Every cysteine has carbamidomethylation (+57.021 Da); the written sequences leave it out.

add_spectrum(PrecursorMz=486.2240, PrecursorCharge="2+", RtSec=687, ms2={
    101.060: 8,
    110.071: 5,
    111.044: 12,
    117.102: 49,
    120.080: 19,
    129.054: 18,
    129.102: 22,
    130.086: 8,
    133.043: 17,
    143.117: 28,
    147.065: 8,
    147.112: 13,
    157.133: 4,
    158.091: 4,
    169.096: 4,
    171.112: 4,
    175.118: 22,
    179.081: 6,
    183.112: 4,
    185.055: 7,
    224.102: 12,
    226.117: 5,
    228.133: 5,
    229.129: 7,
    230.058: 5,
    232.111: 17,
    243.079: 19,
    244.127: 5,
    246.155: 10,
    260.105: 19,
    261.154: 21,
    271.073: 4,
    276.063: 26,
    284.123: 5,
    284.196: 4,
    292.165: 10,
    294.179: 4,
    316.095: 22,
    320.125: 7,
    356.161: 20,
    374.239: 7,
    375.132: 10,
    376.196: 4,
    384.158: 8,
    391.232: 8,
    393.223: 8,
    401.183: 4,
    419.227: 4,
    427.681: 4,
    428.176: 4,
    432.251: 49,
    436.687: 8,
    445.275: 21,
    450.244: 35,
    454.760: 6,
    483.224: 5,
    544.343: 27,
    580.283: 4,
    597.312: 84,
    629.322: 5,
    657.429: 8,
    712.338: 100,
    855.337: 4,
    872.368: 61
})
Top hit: VCDFGFAR [very strong, 99%]
Modified residues: only the fixed ones | Chemical formula: C43H62N12O12S | Precursor error: +0.4 ppm | Cleavages seen: 7 of 7 | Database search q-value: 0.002 | Residues whose order the peaks leave open: none
Annotated peaks:
175.118,y1
246.155,y2
393.223,y3
450.244,y4
597.312,y5
712.338,y6
872.368,y7
436.687,y7++
260.105,b2
375.132,b3
158.091,y1-NH3
229.129,y2-NH3
376.196,y3-NH3
580.283,y5-NH3
855.337,y7-NH3
427.681,y7-H2O++
428.176,y7-NH3++
232.111,a2
276.063,internal-CD
320.125,internal-DFG
120.080,immonium F
133.043,immonium C(cam)

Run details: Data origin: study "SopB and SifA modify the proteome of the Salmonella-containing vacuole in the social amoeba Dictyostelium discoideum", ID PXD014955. Organisms in this study: Dictyostelium discoideum and Salmonella enterica subsp. enterica serovar Typhimurium str. 14028S. Sample details: fraction: gel slice 7. The peptides result from digestion with trypsin. Instrument: Q Exactive, HCD.